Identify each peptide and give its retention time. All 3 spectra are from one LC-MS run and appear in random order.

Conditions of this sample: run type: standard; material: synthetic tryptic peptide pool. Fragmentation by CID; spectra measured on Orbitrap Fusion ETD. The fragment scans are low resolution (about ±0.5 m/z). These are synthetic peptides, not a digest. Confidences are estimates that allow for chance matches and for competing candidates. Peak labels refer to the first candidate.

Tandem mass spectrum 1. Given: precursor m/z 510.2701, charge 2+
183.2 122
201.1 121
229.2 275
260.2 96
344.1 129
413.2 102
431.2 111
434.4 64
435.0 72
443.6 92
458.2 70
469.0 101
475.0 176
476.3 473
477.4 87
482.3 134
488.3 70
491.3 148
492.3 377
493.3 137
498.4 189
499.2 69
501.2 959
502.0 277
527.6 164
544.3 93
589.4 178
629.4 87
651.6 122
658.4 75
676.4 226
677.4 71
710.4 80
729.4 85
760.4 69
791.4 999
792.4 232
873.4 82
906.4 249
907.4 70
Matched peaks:
260.2 → y2
476.3 → y4
589.4 → y5
676.4 → y6
791.4 → y7
906.4 → y8
229.2 → b2
344.1 → b3
431.2 → b4
544.3 → b5
760.4 → b7
873.4 → b8
458.2 → y4-H2O
658.4 → y6-H2O
413.2 → b4-H2O
201.1 → a2
501.2 → p-H2O^2
477.4 → y4+i
677.4 → y6+i
792.4 → y7+i
907.4 → y8+i
Best candidate: LDDSISEIK
Confidence in the match: 99%
Retention time: 30.4 min

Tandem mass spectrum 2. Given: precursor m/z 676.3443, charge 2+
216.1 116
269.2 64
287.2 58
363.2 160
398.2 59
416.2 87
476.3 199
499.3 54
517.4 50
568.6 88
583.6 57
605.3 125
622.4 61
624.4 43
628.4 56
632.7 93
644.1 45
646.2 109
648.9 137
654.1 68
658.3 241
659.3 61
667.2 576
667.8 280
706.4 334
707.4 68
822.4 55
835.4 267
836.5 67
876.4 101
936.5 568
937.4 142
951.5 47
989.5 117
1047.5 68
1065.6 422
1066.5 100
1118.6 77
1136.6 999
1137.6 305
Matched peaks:
363.2 → y3
476.3 → y4
605.3 → y5
706.4 → y6
835.4 → y7
936.5 → y8
1065.6 → y9
1136.6 → y10
632.7 → y11^2
216.1 → b2
287.2 → b3
416.2 → b4
517.4 → b5
646.2 → b6
876.4 → b8
989.5 → b9
1047.5 → y9-H2O
1118.6 → y10-H2O
269.2 → b3-H2O
398.2 → b4-H2O
499.3 → b5-H2O
628.4 → b6-H2O
667.2 → p-H2O^2
707.4 → y6+i
836.5 → y7+i
937.4 → y8+i
1066.5 → y9+i
1137.6 → y10+i
Best candidate: SKAETETEISTR
Confidence in the match: 99%
Retention time: 16.0 min

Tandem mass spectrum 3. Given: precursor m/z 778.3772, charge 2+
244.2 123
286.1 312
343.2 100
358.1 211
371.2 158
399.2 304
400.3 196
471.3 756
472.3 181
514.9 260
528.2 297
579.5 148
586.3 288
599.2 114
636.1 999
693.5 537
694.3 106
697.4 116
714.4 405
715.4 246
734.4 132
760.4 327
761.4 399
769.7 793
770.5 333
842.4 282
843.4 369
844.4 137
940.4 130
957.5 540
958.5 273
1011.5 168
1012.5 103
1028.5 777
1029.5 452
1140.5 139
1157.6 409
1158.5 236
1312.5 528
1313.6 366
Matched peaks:
244.2 → y2
400.3 → y3
471.3 → y4
586.3 → y5
714.4 → y6
843.4 → y7
957.5 → y8
1028.5 → y9
514.9 → y9^2
1157.6 → y10
579.5 → y10^2
636.1 → y11^2
693.5 → y12^2
286.1 → b2
399.2 → b3
528.2 → b4
599.2 → b5
842.4 → b7
1312.5 → b11
697.4 → y6-NH3
940.4 → y8-NH3
1011.5 → y9-NH3
1140.5 → y10-NH3
371.2 → a3
769.7 → p-H2O^2
472.3 → y4+i
715.4 → y6+i
844.4 → y7+i
958.5 → y8+i
1012.5 → y9-NH3+i
1029.5 → y9+i
1158.5 → y10+i
1313.6 → b11+i
Best candidate: [+42.0106]-QDLEANEQDARPK
Confidence in the match: 90%
Retention time: 23.1 min